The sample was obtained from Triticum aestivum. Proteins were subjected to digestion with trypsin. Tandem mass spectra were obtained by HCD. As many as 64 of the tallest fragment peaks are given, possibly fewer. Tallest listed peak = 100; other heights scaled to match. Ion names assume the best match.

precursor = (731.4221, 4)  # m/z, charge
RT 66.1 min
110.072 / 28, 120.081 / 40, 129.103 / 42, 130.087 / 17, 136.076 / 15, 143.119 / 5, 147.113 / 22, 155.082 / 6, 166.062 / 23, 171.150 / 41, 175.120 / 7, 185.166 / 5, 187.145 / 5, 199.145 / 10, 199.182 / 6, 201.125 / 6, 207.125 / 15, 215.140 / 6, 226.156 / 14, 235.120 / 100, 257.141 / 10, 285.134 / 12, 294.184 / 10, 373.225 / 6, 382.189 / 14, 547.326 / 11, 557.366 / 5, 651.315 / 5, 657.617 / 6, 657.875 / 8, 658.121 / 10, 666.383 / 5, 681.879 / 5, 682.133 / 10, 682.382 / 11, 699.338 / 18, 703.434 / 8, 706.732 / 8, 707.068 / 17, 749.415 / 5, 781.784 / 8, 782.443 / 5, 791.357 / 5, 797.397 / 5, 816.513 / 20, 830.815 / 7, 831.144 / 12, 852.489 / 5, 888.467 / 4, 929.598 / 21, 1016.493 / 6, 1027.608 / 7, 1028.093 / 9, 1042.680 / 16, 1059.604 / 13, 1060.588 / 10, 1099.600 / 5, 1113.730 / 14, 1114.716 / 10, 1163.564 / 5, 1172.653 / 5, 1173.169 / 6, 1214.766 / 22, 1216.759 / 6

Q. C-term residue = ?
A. That is lysine (K).

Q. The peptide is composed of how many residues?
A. 26 amino acid residues.

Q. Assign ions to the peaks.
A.
* 147.11 = y1+ +K
* 294.18 = y2+ +F
* 547.33 = y5+ +PGV
* 703.43 = y6+ +R
* 816.51 = y7+ +L
* 929.60 = y8+ +L
* 1042.68 = y9+ +L
* 1113.73 = y10+ +A
* 557.37 = y10++
* 1214.77 = y11+ +T
* 852.49 = y15++
* 1059.60 = y19++
* 706.73 = y19+++
* 781.78 = y21+++ +PK
* 830.82 = y22+++ +F
* 199.15 = b2+ +VV
* 129.10 = y1-H2O+
* 130.09 = y1-NH3+
* 171.15 = a2+
* 155.08 = internal-PG
* 187.15 = internal-IT-CO
* 207.13 = internal-PH-CO
* 215.14 = internal-IT
* 226.16 = internal-PK
* 235.12 = internal-PH
* 257.14 = internal-HF-CO
* 285.13 = internal-HF
* 373.23 = internal-FPK
* 382.19 = internal-PHF
* 110.07 = imm(H)
* 120.08 = imm(F)
* 707.07 = y19+++ isotope
* 831.14 = y22+++ isotope

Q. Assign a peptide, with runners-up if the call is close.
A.
- VVPHFPKPGIM(ox)FNDITALLLRPGVFK | 0.90

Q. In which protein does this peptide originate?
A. adenine phosphoribosyltransferase (Q67G15), residues 58 to 83 (other genes whose proteins hold it: 3).

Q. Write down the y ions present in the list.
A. y1, y2, y5, y6, y7, y8, y9, y10, y11, y15, y19, y21 and y22.

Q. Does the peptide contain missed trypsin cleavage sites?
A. The peptide contains none.

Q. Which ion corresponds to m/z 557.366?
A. m/z 557.366 is assigned as y10++, that is, the last 10 residues (ALLLRPGVFK), charge 2+.